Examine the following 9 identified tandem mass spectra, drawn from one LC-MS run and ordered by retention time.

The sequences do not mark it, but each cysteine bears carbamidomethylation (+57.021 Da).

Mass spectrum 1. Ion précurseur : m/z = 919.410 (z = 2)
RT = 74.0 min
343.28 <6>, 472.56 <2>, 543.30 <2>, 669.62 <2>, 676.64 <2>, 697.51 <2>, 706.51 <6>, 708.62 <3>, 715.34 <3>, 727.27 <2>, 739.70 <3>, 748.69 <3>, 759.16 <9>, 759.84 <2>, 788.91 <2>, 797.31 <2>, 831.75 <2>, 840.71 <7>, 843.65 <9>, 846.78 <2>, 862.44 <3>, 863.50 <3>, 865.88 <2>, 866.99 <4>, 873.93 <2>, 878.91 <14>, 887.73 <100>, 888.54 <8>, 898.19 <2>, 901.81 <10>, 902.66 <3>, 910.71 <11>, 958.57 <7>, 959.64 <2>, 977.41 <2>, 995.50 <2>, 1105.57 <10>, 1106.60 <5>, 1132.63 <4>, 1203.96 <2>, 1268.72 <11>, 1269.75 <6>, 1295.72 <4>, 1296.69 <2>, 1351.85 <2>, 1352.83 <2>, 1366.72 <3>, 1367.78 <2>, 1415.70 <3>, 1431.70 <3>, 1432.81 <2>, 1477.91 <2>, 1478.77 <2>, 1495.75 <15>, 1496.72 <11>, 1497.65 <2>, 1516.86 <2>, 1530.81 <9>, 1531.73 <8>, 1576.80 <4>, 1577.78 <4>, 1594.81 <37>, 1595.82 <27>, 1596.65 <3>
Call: GTYTM[Oxidation]YFDHYAEVPK (99%)
Identified fragments:
| m/z | ion |
|---|---|
| 343.28 | y3 |
| 706.51 | y6 |
| 708.62 | y11++ |
| 715.34 | b6-H2O |
| 759.16 | y12++ |
| 840.71 | y13++ |
| 843.65 | y7 |
| 862.44 | b7-H2O |
| 910.71 | precursor-H2O++ |
| 958.57 | y8 |
| 959.64 | y8 isotope |
| 977.41 | b8-H2O |
| 995.50 | b8 |
| 1105.57 | y9 |
| 1106.60 | y9 isotope |
| 1132.63 | b9 |
| 1268.72 | y10 |
| 1269.75 | y10 isotope |
| 1295.72 | b10 |
| 1296.69 | b10 isotope |
| 1366.72 | b11 |
| 1367.78 | b11 isotope |
| 1415.70 | y11 |
| 1495.75 | b12 |
| 1496.72 | b12 isotope |
| 1576.80 | b13-H2O |
| 1594.81 | b13 |
| 1595.82 | b13 isotope |

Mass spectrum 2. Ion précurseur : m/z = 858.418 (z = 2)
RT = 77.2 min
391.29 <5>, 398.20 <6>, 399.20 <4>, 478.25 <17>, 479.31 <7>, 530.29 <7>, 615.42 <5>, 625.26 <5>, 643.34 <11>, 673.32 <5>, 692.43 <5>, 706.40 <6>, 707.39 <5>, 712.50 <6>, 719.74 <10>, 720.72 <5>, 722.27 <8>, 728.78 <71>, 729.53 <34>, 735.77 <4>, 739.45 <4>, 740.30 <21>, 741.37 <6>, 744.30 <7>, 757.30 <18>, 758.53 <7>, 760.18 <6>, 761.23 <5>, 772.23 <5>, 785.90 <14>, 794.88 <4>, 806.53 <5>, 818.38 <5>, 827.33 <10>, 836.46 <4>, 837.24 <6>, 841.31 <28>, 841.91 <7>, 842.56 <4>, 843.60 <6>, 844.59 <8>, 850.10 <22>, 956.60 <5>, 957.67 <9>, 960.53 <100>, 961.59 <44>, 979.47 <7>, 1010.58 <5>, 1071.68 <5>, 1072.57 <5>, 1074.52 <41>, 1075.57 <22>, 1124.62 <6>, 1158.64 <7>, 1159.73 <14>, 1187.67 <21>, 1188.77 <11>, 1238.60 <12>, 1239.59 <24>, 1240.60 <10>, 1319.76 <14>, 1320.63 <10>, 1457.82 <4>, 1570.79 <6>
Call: FIHCSDLHLDSPFK (99%)
Identified fragments:
| m/z | ion |
|---|---|
| 391.29 | y3 |
| 398.20 | b3 |
| 478.25 | y4 |
| 479.31 | y4 isotope |
| 530.29 | a4 |
| 706.40 | y6 |
| 728.78 | y12++ |
| 760.18 | b6 |
| 843.60 | y7 |
| 956.60 | y8 |
| 1010.58 | b8 |
| 1071.68 | y9 |
| 1158.64 | y10 |
| 1238.60 | b10 |

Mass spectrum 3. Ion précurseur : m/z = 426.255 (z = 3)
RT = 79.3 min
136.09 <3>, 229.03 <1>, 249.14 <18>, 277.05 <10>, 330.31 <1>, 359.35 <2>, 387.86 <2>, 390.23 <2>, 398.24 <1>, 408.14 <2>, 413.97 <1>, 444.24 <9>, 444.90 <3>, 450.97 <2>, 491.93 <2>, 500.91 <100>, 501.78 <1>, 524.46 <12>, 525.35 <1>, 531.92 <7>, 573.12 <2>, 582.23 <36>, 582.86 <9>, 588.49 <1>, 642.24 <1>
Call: LYLLDKGDVLK (99%)
Identified fragments:
| m/z | ion |
|---|---|
| 136.09 | immonium Y |
| 249.14 | a2 |
| 277.05 | b2 |
| 387.86 | y7++ |
| 390.23 | b3 |
| 444.24 | y8++ |
| 500.91 | y9++ |
| 582.23 | y10++ |

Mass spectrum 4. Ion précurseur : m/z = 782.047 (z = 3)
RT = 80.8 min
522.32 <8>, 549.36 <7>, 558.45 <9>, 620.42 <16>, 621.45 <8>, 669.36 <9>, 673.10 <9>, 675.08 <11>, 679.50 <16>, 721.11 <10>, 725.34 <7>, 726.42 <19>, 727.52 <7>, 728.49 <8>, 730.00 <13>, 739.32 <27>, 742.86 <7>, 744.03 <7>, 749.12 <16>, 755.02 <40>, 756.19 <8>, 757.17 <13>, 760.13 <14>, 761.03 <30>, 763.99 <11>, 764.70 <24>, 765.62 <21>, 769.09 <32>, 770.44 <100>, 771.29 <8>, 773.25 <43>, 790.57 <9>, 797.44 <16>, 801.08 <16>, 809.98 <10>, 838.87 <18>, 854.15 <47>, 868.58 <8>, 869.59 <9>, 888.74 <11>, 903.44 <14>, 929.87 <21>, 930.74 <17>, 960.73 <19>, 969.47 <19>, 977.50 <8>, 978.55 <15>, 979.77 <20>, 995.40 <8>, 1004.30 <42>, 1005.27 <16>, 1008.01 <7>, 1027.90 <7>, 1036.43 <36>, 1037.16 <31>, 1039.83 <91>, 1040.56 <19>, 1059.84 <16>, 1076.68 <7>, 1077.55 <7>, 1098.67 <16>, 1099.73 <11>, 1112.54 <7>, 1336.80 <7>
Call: EHASNVGISTHLETAAGFLM[Oxidation]DK (99%)
Identified fragments:
| m/z | ion |
|---|---|
| 522.32 | y4 |
| 558.45 | b11-H2O++ |
| 620.42 | b6-H2O |
| 621.45 | b6-H2O isotope |
| 669.36 | y5 |
| 675.08 | y12++ |
| 679.50 | b13-H2O++ |
| 725.34 | y13++ |
| 726.42 | y6 |
| 727.52 | y6 isotope |
| 730.00 | b14-H2O++ |
| 739.32 | y21+++ or b14++ |
| 769.09 | y14++ |
| 797.44 | y7 |
| 801.08 | b16-H2O++ |
| 809.98 | b16++ |
| 838.87 | b17++ |
| 854.15 | y16++ |
| 868.58 | y8 |
| 960.73 | y18++ |
| 969.47 | y9 |
| 978.55 | b10-H2O |
| 1004.30 | y19++ |
| 1039.83 | y20++ |
| 1098.67 | y10 |

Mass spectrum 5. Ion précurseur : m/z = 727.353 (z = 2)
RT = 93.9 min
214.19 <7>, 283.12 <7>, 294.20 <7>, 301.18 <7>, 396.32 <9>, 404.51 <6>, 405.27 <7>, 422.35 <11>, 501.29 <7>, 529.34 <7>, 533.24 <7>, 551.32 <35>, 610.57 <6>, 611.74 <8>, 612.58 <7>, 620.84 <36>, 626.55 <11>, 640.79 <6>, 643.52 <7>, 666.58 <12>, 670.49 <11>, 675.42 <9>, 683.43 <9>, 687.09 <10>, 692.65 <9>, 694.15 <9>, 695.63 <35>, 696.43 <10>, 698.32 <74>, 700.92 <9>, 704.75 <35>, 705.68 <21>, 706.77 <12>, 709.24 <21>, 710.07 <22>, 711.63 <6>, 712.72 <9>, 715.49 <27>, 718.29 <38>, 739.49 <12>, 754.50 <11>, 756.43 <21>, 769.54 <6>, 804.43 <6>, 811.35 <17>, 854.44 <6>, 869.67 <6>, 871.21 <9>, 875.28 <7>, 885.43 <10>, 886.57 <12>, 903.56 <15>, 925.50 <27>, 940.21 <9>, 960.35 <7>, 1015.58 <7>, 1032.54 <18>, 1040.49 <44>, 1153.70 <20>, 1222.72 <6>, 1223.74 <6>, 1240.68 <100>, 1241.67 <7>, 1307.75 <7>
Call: NVSLDNLFEQM[Oxidation]K (99%)
Identified fragments:
| m/z | ion |
|---|---|
| 214.19 | b2 |
| 283.12 | b3-H2O |
| 294.20 | y2 |
| 301.18 | b3 |
| 396.32 | b4-H2O |
| 405.27 | y3-NH3 |
| 422.35 | y3 |
| 501.29 | a5 |
| 529.34 | b5 |
| 533.24 | y4-H2O |
| 551.32 | y4 |
| 620.84 | y10++ |
| 643.52 | b6 |
| 670.49 | y11++ |
| 698.32 | y5 |
| 718.29 | precursor-H2O++ |
| 739.49 | b7-NH3 |
| 756.43 | b7 |
| 811.35 | y6 |
| 885.43 | b8-H2O |
| 886.57 | b8-NH3 |
| 903.56 | b8 |
| 925.50 | y7 |
| 1015.58 | b9-NH3 |
| 1032.54 | b9 |
| 1040.49 | y8 |
| 1153.70 | y9 |
| 1222.72 | y10-H2O |
| 1223.74 | y10-NH3 |
| 1240.68 | y10 |
| 1241.67 | y10 isotope |
| 1307.75 | b11 |

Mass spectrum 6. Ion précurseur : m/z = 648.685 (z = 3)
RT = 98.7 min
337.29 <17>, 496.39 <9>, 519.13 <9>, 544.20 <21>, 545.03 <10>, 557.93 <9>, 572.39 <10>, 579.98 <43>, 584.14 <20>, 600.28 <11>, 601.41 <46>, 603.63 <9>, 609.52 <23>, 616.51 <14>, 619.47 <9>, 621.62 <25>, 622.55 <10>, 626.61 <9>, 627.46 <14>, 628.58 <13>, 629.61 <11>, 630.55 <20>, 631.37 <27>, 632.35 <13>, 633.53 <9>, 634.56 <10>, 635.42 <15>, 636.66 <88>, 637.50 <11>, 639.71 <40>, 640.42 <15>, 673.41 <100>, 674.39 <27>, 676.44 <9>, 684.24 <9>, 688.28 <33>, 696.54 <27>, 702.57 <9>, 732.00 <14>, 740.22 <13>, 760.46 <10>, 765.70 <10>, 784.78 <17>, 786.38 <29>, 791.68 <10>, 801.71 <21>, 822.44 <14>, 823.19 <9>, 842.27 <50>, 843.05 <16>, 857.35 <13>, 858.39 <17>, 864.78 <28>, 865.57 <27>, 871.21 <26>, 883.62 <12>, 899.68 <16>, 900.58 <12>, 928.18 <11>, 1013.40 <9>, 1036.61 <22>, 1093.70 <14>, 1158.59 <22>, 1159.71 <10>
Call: IAATQVEGIGFAIPSNEVK (90%)
Identified fragments:
| m/z | ion |
|---|---|
| 337.29 | y6++ |
| 544.20 | b11++ |
| 579.98 | b12++ |
| 616.51 | y12++ |
| 636.66 | b13++ |
| 673.41 | y6 |
| 674.39 | y6 isotope |
| 786.38 | y7 |
| 857.35 | y8 |
| 883.62 | b9 |
| 899.68 | b18++ |
| 1158.59 | b12 |
| 1159.71 | b12 isotope |

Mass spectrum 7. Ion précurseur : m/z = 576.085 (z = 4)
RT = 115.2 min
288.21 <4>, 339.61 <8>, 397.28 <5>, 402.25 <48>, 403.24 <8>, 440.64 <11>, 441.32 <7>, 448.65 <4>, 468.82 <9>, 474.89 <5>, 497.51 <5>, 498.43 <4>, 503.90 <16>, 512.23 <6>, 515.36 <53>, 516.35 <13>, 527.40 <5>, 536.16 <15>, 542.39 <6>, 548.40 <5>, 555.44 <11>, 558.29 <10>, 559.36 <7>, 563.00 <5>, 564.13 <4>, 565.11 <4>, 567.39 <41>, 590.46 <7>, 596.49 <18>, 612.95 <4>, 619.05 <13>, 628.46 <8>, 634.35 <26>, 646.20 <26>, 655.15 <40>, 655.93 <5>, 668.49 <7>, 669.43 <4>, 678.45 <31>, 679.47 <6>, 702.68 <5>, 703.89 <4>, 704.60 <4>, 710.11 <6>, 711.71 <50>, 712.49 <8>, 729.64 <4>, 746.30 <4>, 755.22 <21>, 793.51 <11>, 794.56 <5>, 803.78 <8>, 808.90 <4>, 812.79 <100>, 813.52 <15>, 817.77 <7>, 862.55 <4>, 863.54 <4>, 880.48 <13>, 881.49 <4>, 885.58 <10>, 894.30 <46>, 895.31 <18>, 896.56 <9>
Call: KLAELINIKPSTLSDYLNLR (99%)
Identified fragments:
| m/z | ion |
|---|---|
| 288.21 | y2 |
| 402.25 | y3 |
| 403.24 | y3 isotope |
| 515.36 | y4 |
| 516.35 | y4 isotope |
| 555.44 | b5 |
| 634.35 | b17+++ |
| 655.15 | b12++ |
| 668.49 | b6 |
| 678.45 | y5 |
| 679.47 | y5 isotope |
| 711.71 | b13++ |
| 755.22 | b14++ |
| 793.51 | y6 |
| 794.56 | y6 isotope |
| 812.79 | b15++ |
| 880.48 | y7 |
| 881.49 | y7 isotope |
| 894.30 | b16++ |

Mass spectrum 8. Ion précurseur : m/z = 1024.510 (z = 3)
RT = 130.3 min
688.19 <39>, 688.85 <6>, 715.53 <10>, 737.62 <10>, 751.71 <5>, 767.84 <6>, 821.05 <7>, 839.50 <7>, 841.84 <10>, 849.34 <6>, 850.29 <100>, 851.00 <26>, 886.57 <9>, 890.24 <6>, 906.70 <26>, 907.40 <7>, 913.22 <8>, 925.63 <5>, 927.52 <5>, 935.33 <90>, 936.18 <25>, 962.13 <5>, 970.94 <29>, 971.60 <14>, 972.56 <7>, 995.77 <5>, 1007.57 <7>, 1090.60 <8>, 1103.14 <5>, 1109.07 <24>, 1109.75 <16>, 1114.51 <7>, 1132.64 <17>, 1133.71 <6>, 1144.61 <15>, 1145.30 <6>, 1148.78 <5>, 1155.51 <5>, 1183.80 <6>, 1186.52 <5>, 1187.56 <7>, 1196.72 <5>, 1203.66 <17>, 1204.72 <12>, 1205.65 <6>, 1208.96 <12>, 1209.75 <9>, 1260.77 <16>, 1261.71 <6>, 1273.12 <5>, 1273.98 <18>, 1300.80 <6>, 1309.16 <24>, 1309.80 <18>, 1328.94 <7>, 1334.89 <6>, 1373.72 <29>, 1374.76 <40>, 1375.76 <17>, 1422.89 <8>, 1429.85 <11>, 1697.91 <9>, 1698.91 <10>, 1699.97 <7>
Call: DLNLAEEAYLAGLPQVPNNYNIYDHPK (90%)
Identified fragments:
| m/z | ion |
|---|---|
| 688.19 | y11++ |
| 737.62 | y12++ |
| 839.50 | b8-NH3 |
| 850.29 | y14++ |
| 886.57 | y7 |
| 906.70 | y15++ |
| 935.33 | y16++ |
| 970.94 | y17++ |
| 1132.64 | b10 |
| 1133.71 | b10 isotope |
| 1203.66 | b11 |
| 1204.72 | b11 isotope |
| 1208.96 | y21++ |
| 1260.77 | b12 |
| 1261.71 | b12 isotope |
| 1273.12 | y22++ |
| 1373.72 | b13 |
| 1374.76 | y11 |
| 1375.76 | y11 isotope |
| 1697.91 | b16 |

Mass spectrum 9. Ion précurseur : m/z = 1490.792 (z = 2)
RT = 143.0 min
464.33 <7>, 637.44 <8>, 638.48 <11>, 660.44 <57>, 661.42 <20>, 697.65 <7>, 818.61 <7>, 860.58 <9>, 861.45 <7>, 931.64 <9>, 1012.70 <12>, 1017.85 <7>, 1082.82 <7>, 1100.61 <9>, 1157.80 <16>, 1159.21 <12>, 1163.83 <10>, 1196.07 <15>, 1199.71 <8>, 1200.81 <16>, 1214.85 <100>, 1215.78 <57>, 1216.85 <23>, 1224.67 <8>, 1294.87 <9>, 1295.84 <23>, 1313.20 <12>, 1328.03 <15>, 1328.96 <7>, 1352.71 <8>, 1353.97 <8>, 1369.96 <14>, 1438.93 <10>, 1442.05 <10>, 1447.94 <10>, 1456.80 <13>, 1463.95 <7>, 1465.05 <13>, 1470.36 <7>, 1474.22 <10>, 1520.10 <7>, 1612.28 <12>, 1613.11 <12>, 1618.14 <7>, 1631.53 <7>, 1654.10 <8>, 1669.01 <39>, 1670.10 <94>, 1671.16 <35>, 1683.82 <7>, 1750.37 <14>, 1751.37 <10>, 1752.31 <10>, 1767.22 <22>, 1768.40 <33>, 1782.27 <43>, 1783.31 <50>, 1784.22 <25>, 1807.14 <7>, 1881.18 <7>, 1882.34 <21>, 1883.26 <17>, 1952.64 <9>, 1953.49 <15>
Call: GNTVAVITDGTAVLGLGNIGPEASIPVMEGK (90%)
Identified fragments:
| m/z | ion |
|---|---|
| 464.33 | y4 |
| 637.44 | b7-H2O |
| 638.48 | b7-NH3 |
| 660.44 | y6 |
| 661.42 | y6 isotope |
| 860.58 | y8 |
| 931.64 | y9 |
| 1012.70 | b11-NH3 |
| 1082.82 | b12-H2O |
| 1100.61 | b12 |
| 1157.80 | y11 |
| 1163.83 | y24++ |
| 1199.71 | b13 |
| 1214.85 | y12 |
| 1215.78 | y12 isotope |
| 1294.87 | b14-H2O |
| 1295.84 | b14-NH3 |
| 1328.03 | y13 |
| 1328.96 | y13 isotope |
| 1369.96 | b15 |
| 1442.05 | y14 |
| 1465.05 | b16-H2O |
| 1612.28 | y16 |
| 1613.11 | y16 isotope |
| 1654.10 | b18 |
| 1669.01 | y17 |
| 1767.22 | b19 |
| 1782.27 | y18 |
| 1783.31 | y18 isotope |
| 1807.14 | b20-NH3 |
| 1881.18 | y19 |

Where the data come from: The sample was sourced from Staphylococcus aureus subsp. aureus str. Newman. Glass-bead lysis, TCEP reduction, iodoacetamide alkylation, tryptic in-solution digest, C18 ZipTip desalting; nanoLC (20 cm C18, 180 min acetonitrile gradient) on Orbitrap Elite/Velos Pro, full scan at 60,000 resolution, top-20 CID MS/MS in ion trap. Sample details: strain: Newman; material: cells; medium: chemically defined medium without methionine; treatment: methionine addition after methionine deprivation; dose: 10 mM methionine; time: 60 min after methionine addition; method: Orbitrap Elite, label-free. Protease used: trypsin. Fragmentation by CID. Fragment tolerance: 0.5 m/z.